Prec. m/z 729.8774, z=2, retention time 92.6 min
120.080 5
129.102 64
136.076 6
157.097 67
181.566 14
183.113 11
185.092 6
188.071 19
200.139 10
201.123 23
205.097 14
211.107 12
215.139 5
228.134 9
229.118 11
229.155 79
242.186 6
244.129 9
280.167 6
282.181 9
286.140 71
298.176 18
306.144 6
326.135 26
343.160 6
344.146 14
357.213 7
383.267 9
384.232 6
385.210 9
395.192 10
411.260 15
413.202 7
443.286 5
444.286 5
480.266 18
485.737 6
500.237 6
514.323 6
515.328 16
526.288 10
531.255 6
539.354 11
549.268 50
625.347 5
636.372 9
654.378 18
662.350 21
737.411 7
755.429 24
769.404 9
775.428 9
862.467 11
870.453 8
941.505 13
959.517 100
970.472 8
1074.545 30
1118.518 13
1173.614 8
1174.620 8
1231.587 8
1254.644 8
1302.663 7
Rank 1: GVEVDPSLIKDTW
Confidence in the match: very strong
Modifications: none; Theoretical neutral mass: 1457.7402 Da; Explained intensity: 69%; Backbone bonds with an ion: 10 of 12; Organism: Homo sapiens
Ion assignments: y(1)+ at 205.097, y(2)+ at 306.144, y(4)+ at 549.268, y(5)+ at 662.350, y(6)+ at 775.428, y(7)+ at 862.467, y(8)+ at 959.517, y(8)++ at 480.266, y(9)+ at 1074.545, y(10)+ at 1173.614, y(11)+ at 1302.663, b(2)+ at 157.097, b(3)+ at 286.140, b(4)+ at 385.210, b(5)+ at 500.237, b(12)+ at 1254.644, y(4)-H2O+ at 531.255, y(8)-H2O+ at 941.505, a(2)+ at 129.102, a(4)+ at 357.213, int SL-H2O at 183.113, int PS at 185.092, int SL at 201.123, int VE-H2O at 211.107, int VE at 229.118, int IK at 242.186, int KD at 244.129, int PSL-H2O at 280.167, int PSL at 298.176, int EVD-H2O at 326.135, int EVD at 344.146, int PSLI at 411.260, int DPSL at 413.202, int PSLIK at 539.354, int PSLIKD at 654.378, y(10)+ iso1 at 1174.620

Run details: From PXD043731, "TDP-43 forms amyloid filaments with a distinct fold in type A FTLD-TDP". Sample species: Homo sapiens. The digest was prepared with chymotrypsin. Data were collected with HCD fragmentation on Orbitrap Eclipse.